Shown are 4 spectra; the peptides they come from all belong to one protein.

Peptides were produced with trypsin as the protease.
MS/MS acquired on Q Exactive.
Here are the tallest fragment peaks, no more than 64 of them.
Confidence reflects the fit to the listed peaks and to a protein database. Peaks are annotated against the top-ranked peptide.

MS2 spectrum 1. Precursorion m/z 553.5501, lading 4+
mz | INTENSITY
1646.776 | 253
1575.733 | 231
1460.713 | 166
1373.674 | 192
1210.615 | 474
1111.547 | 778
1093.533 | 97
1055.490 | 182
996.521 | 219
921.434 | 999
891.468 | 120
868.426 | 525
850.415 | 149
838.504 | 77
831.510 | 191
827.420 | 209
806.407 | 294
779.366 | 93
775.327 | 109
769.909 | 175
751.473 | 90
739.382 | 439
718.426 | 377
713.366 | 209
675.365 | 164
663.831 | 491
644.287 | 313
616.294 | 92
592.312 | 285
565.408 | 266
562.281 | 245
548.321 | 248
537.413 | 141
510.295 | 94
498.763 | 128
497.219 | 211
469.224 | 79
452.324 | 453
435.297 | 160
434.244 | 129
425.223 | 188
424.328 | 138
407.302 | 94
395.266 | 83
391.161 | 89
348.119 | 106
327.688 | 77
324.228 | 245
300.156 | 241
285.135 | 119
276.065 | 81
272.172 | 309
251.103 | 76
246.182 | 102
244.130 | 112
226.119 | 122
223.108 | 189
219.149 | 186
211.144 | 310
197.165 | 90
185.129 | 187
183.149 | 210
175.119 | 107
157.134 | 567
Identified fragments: y10 (1111.547), y8 (868.426), y11 (1210.615), b4 (452.324), y7 (739.382), y6 (592.312), b5 (565.408), y15 (1646.776), int. IPI (324.228), y14 (1575.733), y9 (996.521), y12 (1373.674), y13 (1460.713), b4-NH3 (435.297), y8-H2O (850.415), a5 (537.413), a4 (424.328), y4 (434.244), y9(2+) (498.763), y2 (246.182), y10-H2O (1093.533), int. PIIAD (510.295), y14-H2O(2+) (779.366), b7 (751.473), int. PIIA (395.266), b8 (838.504)
Interpretation: KIPIIADSYVDKEFGTGMVK
Confidence in the match: 99%
Further peaks fit a co-eluting peptide: ALDMLHFMK, charge 2, m/z 553.28; its peaks: b2 (185.129), b3 (300.156), y3 (425.223), y4 (562.281), y5 (675.365), y6 (806.407), y7 (921.434)

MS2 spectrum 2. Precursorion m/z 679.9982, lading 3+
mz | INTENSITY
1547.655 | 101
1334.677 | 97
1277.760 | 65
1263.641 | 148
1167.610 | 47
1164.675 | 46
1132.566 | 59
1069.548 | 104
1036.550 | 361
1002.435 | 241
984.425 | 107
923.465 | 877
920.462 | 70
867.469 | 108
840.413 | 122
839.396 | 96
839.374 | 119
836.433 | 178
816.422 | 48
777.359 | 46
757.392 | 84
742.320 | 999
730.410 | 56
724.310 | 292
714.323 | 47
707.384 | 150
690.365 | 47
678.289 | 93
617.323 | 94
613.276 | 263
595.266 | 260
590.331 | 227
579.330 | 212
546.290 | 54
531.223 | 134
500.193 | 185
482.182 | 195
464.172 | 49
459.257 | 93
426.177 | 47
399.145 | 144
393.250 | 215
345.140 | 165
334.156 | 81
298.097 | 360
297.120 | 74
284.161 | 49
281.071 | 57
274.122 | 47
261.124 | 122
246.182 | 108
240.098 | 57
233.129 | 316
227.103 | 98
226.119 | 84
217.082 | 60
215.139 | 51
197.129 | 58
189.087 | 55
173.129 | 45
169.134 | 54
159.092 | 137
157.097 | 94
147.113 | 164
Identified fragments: b6 (742.320), y7 (923.465), y8 (1036.550), b2 (298.097), int. PY-CO (233.129), b6-H2O (724.310), b5 (613.276), b5-H2O (595.266), b8 (1002.435), y3 (393.250), y4 (579.330), b4-H2O (482.182), b4 (500.193), y6 (836.433), int. SEQ (345.140), y1 (147.113), y5 (707.384), b3 (399.145), imm. W (159.092), int. SEQW (531.223), int. PY (261.124), b7 (839.374), y2 (246.182), b8-H2O (984.425), int. EP (227.103), int. WF (334.156), int. SE (217.082), y3(2+) (197.129), int. SE-CO (189.087), int. TI (215.139), y5-NH3 (690.365), a6 (714.323)
Interpretation: C(+57.02)HTTIEPYLSEQWFVK
Confidence in the match: 99%

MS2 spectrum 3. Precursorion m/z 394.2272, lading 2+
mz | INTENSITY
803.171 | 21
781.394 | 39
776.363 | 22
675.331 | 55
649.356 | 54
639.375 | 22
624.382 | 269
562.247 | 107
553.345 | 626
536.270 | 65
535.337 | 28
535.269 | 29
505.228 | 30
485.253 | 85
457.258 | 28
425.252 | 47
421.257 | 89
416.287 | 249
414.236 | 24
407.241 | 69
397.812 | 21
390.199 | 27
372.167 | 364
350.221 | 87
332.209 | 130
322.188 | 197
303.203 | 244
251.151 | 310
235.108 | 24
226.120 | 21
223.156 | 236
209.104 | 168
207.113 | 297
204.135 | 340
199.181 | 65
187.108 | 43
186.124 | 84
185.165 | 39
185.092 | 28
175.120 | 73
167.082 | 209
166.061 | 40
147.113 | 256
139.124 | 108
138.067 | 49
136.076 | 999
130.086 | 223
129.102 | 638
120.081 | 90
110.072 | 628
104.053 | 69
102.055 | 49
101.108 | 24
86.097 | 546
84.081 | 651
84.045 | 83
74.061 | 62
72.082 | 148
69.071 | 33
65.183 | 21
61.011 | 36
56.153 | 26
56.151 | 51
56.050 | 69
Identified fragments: imm. Y (136.076), imm. K-NH3 (84.081), y1-H2O (129.102), imm. H (110.072), y5 (553.345), imm. L/I (86.097), b3 (372.167), y2 (204.135), int. HL (251.151), a2 (207.113), y6 (624.382), y1 (147.113), y4 (416.287), y3 (303.203), int. HL-CO (223.156), y1-NH3 (130.086), int. AHL (322.188), int. AH (209.104), imm. V (72.082), int. AHLV (421.257), int. HLV (350.221), b4 (485.253), y2-H2O (186.124), int. HLVG (407.241), y2-NH3 (187.108), a4 (457.258), imm. K (101.108), b2 (235.108)
Interpretation: YAHLVGK
Confidence in the match: 99%

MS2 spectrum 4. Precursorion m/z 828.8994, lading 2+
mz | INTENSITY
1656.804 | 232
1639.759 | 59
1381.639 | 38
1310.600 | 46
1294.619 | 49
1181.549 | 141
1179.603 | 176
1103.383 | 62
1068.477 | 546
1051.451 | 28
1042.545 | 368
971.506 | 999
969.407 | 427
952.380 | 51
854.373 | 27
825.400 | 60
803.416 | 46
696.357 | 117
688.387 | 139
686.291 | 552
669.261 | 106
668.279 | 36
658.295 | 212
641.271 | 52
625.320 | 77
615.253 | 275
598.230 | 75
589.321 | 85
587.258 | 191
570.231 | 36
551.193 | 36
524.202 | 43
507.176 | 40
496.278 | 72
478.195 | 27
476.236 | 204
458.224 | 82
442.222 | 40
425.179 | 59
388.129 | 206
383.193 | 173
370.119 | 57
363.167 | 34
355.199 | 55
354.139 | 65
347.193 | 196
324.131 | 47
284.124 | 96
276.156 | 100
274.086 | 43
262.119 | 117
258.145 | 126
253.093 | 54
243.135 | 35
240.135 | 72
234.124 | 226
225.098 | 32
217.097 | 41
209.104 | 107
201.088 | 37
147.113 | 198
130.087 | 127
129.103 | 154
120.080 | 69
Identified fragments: y9 (971.506), b6 (686.291), b10 (1068.477), b9 (969.407), y10 (1042.545), b5 (615.253), a2 (234.124), a6 (658.295), y4 (476.236), y1 (147.113), y3 (347.193), a5 (587.258), y11 (1179.603), int. PADV (383.193), y1-H2O (129.103), y6 (688.387), y1-NH3 (130.087), y2-H2O (258.145), b2 (262.119), int. HA (209.104), b6-NH3 (669.261), y2 (276.156), int. PAD (284.124), y5 (589.321), y4-H2O (458.224), int. PADVIE (625.320), b5-NH3 (598.230), int. APA (240.135), int. PADVI (496.278), imm. F (120.080), int. TDH (354.139), int. TDHA (425.179), int. DH (253.093), b9-NH3 (952.380), y12 (1294.619), int. DHA (324.131), b12 (1310.600), y7 (803.416), b13 (1381.639), int. EA (201.088), b6-H2O (668.279), int. IE (243.135), b3 (363.167), int. DH-CO (225.098), b10-NH3 (1051.451), b8 (854.373), b4 (478.195)
Interpretation: NFTDHAPADVIEAEK
Confidence in the match: 99%

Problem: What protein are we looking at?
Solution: Valine--tRNA ligase (valS, A0A0B7H1N8, Treponema phagedenis).

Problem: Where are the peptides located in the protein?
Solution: YAHLVGK (251-257), KIPIIADSYVDKEFGTGMVK (267-286), CHTTIEPYLSEQWFVK (362-377), NFTDHAPADVIEAEK (865-879).

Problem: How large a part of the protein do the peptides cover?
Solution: The sequence coverage is 58 of 900 residues, equal to 6%.